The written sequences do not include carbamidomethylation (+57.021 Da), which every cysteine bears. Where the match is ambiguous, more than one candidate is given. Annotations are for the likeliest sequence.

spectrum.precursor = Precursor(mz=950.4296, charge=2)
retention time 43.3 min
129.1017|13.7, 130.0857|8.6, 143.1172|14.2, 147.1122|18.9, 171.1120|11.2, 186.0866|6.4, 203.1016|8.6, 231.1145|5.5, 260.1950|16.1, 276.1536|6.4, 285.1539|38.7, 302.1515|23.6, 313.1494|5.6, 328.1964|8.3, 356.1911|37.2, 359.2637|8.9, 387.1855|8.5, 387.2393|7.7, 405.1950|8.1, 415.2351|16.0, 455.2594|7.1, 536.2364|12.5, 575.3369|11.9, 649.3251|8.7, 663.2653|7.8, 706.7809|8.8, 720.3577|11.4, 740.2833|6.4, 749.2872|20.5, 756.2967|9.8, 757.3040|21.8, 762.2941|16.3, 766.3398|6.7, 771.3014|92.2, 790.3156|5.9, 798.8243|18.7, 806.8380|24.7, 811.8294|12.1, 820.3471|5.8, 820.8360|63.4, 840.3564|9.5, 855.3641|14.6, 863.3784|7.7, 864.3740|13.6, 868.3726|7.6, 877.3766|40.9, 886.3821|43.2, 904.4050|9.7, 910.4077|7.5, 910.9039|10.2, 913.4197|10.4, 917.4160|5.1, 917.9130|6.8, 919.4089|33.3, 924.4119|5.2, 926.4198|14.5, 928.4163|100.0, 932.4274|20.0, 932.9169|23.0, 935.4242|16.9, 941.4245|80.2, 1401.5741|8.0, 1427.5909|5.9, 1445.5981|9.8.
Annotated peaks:
147.1122,y1 +K
260.1950,y2 +I
359.2637,y3 +V
575.3369,y5 +SE
1445.5981,y13
171.1120,b2 +AV
285.1539,b3 +N
356.1911,b4 +A
455.2594,b5 +V
129.1017,y1-H2O
130.0857,y1-NH3
1427.5909,y13-H2O
143.1172,a2
328.1964,a4
941.4245,prec-H2O 2+
Top candidate: AVNAVGTSENSQESEVIK + a calcium ion in place of two protons (+37.947 Da) (site open)
Confidence in the match: 0.40
Not ruled out: something unlisted [0.60]
Observed mass: 1898.845 Da

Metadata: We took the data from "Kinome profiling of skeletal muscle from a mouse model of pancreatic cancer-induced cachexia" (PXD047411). Sample species: Mus musculus. Experimental condition: strain: C57BL/6J; material: quadriceps muscle; extract: multiplexed kinase inhibitor bead enrichment. Cleavage enzyme: trypsin. The fragmentation method was HCD, and the measurements were made on Q Exactive HF.